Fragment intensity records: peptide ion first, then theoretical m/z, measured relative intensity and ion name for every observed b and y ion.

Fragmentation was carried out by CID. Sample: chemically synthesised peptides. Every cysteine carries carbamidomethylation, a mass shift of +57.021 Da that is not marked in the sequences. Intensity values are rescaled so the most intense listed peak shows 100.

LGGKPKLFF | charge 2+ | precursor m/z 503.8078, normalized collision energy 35
```
Masse 166.086, Int. 17 y1+
Masse 171.113, Int. 9 b2+
Masse 228.134, Int. 3 b3+
Masse 313.155, Int. 38 y2+
Masse 326.197, Int. 2 y5++
Masse 347.734, Int. 3 b7++
Masse 356.229, Int. 14 b4+
Masse 390.244, Int. 4 y6++
Masse 418.755, Int. 16 y7++
Masse 421.268, Int. 100 b8++
Masse 426.239, Int. 3 y3+
Masse 447.266, Int. 76 y8++
Masse 453.282, Int. 2 b5+
Masse 554.334, Int. 2 y4+
Masse 581.377, Int. 17 b6+
Masse 651.386, Int. 85 y5+
Masse 694.461, Int. 40 b7+
Masse 779.481, Int. 3 y6+
Masse 836.503, Int. 11 y7+
Masse 841.529, Int. 25 b8+
Masse 893.524, Int. 14 y8+
```

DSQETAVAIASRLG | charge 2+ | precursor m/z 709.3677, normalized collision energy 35
```
Masse 345.224, Int. 10 y3+
Masse 432.257, Int. 14 y4+
Masse 460.167, Int. 2 b4+
Masse 503.294, Int. 27 y5+
Masse 561.215, Int. 2 b5+
Masse 608.338, Int. 3 y12++
Masse 615.310, Int. 70 b12++
Masse 616.378, Int. 65 y6+
Masse 632.252, Int. 6 b6+
Masse 651.854, Int. 2 y13++
Masse 671.852, Int. 100 b13++
Masse 687.415, Int. 19 y7+
Masse 731.321, Int. 8 b7+
Masse 786.483, Int. 8 y8+
Masse 802.358, Int. 10 b8+
Masse 857.520, Int. 5 y9+
Masse 915.442, Int. 21 b9+
Masse 958.568, Int. 3 y10+
Masse 986.479, Int. 21 b10+
Masse 1073.511, Int. 10 b11+
Masse 1087.611, Int. 2 y11+
Masse 1229.612, Int. 40 b12+
```

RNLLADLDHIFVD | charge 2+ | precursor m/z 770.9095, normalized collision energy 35
```
Masse 380.182, Int. 2 y3+
Masse 497.319, Int. 3 b4+
Masse 524.780, Int. 67 b9++
Masse 568.357, Int. 3 b5+
Masse 581.322, Int. 64 b10++
Masse 630.325, Int. 3 y5+
Masse 635.838, Int. 3 y11++
Masse 654.857, Int. 100 b11++
Masse 683.383, Int. 15 b6+
Masse 704.391, Int. 77 b12++
Masse 745.352, Int. 2 y6+
Masse 796.468, Int. 4 b7+
Masse 858.436, Int. 4 y7+
Masse 911.495, Int. 23 b8+
Masse 973.463, Int. 1 y8+
Masse 1048.553, Int. 11 b9+
Masse 1161.637, Int. 9 b10+
```

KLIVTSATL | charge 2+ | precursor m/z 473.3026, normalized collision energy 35
```
Masse 233.150, Int. 37 y2+
Masse 242.186, Int. 6 b2+
Masse 304.187, Int. 6 y3+
Masse 355.270, Int. 40 b3+
Masse 357.231, Int. 6 b7++
Masse 391.219, Int. 26 y4+
Masse 407.755, Int. 54 b8++
Masse 454.339, Int. 86 b4+
Masse 492.266, Int. 63 y5+
Masse 555.386, Int. 57 b5+
Masse 591.335, Int. 40 y6+
Masse 642.419, Int. 9 b6+
Masse 704.419, Int. 6 y7+
Masse 713.456, Int. 51 b7+
Masse 814.503, Int. 100 b8+
```

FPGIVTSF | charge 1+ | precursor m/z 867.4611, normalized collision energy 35
```
Masse 245.128, Int. 1 b2+
Masse 302.150, Int. 4 b3+
Masse 354.166, Int. 2 y3+
Masse 415.234, Int. 19 b4+
Masse 453.234, Int. 2 y4+
Masse 514.302, Int. 28 b5+
Masse 615.350, Int. 14 b6+
Masse 702.382, Int. 100 b7+
Masse 720.393, Int. 8 y7+
```

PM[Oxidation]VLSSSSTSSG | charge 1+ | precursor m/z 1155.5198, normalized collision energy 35
```
Masse 344.164, Int. 12 b3+
Masse 438.183, Int. 8 y5+
Masse 457.248, Int. 100 b4+
Masse 525.215, Int. 9 y6+
Masse 544.280, Int. 64 b5+
Masse 612.247, Int. 31 y7+
Masse 631.312, Int. 45 b6+
Masse 699.279, Int. 84 y8+
Masse 718.344, Int. 49 b7+
Masse 805.376, Int. 44 b8+
Masse 812.363, Int. 52 y9+
Masse 906.424, Int. 90 b9+
Masse 911.432, Int. 97 y10+
Masse 993.456, Int. 62 b10+
Masse 1058.467, Int. 6 y11+
Masse 1080.488, Int. 86 b11+
```

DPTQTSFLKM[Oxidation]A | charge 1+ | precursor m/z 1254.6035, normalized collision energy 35
```
Masse 478.269, Int. 1 y4+
Masse 543.241, Int. 2 b5+
Masse 625.338, Int. 2 y5+
Masse 630.273, Int. 1 b6+
Masse 712.370, Int. 4 y6+
Masse 777.341, Int. 8 b7+
Masse 813.417, Int. 3 y7+
Masse 890.425, Int. 31 b8+
Masse 941.476, Int. 2 y8+
Masse 1018.520, Int. 8 b9+
Masse 1042.524, Int. 7 y9+
Masse 1139.577, Int. 100 y10+
Masse 1165.556, Int. 17 b10+
```

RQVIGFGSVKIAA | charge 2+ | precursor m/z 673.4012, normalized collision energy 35
```
Masse 285.167, Int. 1 b2+
Masse 384.235, Int. 3 b3+
Masse 402.271, Int. 3 y4+
Masse 497.319, Int. 8 b4+
Masse 501.340, Int. 2 y5+
Masse 536.817, Int. 4 b10++
Masse 554.341, Int. 3 b5+
Masse 588.372, Int. 1 y6+
Masse 593.359, Int. 100 b11++
Masse 595.351, Int. 1 y12++
Masse 628.877, Int. 39 b12++
Masse 645.393, Int. 3 y7+
Masse 701.409, Int. 8 b6+
Masse 758.431, Int. 3 b7+
Masse 845.463, Int. 8 b8+
Masse 849.483, Int. 2 y9+
Masse 944.531, Int. 44 b9+
Masse 962.567, Int. 4 y10+
Masse 1072.626, Int. 13 b10+
```

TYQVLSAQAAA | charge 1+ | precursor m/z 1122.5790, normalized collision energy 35
```
Masse 492.245, Int. 1 b4+
Masse 605.329, Int. 6 b5+
Masse 631.341, Int. 3 y7+
Masse 692.361, Int. 3 b6+
Masse 730.409, Int. 1 y8+
Masse 763.398, Int. 13 b7+
Masse 858.468, Int. 2 y9+
Masse 891.457, Int. 17 b8+
Masse 962.494, Int. 74 b9+
Masse 1033.531, Int. 100 b10+
```

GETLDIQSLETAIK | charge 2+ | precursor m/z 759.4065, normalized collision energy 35
```
Masse 260.197, Int. 6 y2+
Masse 288.119, Int. 9 b3+
Masse 331.234, Int. 7 y3+
Masse 381.224, Int. 2 y7++
Masse 401.203, Int. 6 b4+
Masse 432.282, Int. 26 y4+
Masse 445.253, Int. 1 y8++
Masse 501.795, Int. 2 y9++
Masse 516.230, Int. 13 b5+
Masse 559.309, Int. 2 y10++
Masse 561.324, Int. 37 y5+
Masse 615.851, Int. 11 y11++
Masse 629.314, Int. 53 b6+
Masse 666.374, Int. 30 y12++
Masse 674.408, Int. 24 y6+
Masse 730.896, Int. 12 y13++
Masse 844.405, Int. 11 b8+
Masse 889.499, Int. 100 y8+
Masse 957.489, Int. 20 b9+
Masse 1002.583, Int. 46 y9+
Masse 1086.531, Int. 15 b10+
Masse 1117.610, Int. 62 y10+
Masse 1187.579, Int. 7 b11+
Masse 1230.694, Int. 16 y11+
Masse 1258.616, Int. 12 b12+
Masse 1331.742, Int. 3 y12+
Masse 1371.700, Int. 32 b13+
```

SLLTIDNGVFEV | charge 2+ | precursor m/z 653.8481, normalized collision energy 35
```
Masse 201.123, Int. 1 b2+
Masse 247.129, Int. 14 y2+
Masse 314.207, Int. 17 b3+
Masse 394.197, Int. 41 y3+
Masse 415.255, Int. 14 b4+
Masse 493.266, Int. 6 y4+
Masse 528.339, Int. 51 b5+
Masse 550.287, Int. 11 y5+
Masse 643.366, Int. 44 b6+
Masse 664.330, Int. 4 y6+
Masse 757.409, Int. 4 b7+
Masse 779.357, Int. 94 y7+
Masse 814.430, Int. 6 b8+
Masse 892.441, Int. 14 y8+
Masse 913.499, Int. 32 b9+
Masse 993.489, Int. 21 y9+
Masse 1060.567, Int. 100 b10+
Masse 1189.610, Int. 27 b11+
```

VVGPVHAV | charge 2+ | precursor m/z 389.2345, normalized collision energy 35
```
Masse 199.144, Int. 40 b2+
Masse 256.166, Int. 3 b3+
Masse 290.166, Int. 4 y6++
Masse 326.182, Int. 1 y3+
Masse 330.695, Int. 2 b7++
Masse 339.700, Int. 4 y7++
Masse 522.303, Int. 5 y5+
Masse 579.325, Int. 100 y6+
Masse 678.393, Int. 4 y7+
```

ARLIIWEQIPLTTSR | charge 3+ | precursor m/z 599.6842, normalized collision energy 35
```
Masse 337.695, Int. 31 y6++
Masse 363.199, Int. 2 y3+
Masse 377.242, Int. 1 b6++
Masse 394.237, Int. 3 y7++
Masse 441.763, Int. 4 b7++
Masse 454.314, Int. 2 b4+
Masse 458.267, Int. 3 y8++
Masse 464.246, Int. 7 y4+
Masse 505.793, Int. 15 b8++
Masse 522.788, Int. 1 y9++
Masse 562.335, Int. 100 b9++
Masse 567.398, Int. 4 b5+
Masse 577.330, Int. 4 y5+
Masse 667.403, Int. 3 b11++
Masse 672.370, Int. 1 y11++
Masse 674.383, Int. 77 y6+
Masse 717.927, Int. 4 b12++
Masse 753.477, Int. 2 b6+
Masse 768.451, Int. 2 b13++
Masse 785.454, Int. 2 y13++
Masse 787.467, Int. 4 y7+
Masse 882.520, Int. 2 b7+
Masse 915.526, Int. 4 y8+
Masse 1010.578, Int. 9 b8+
Masse 1123.662, Int. 10 b9+
```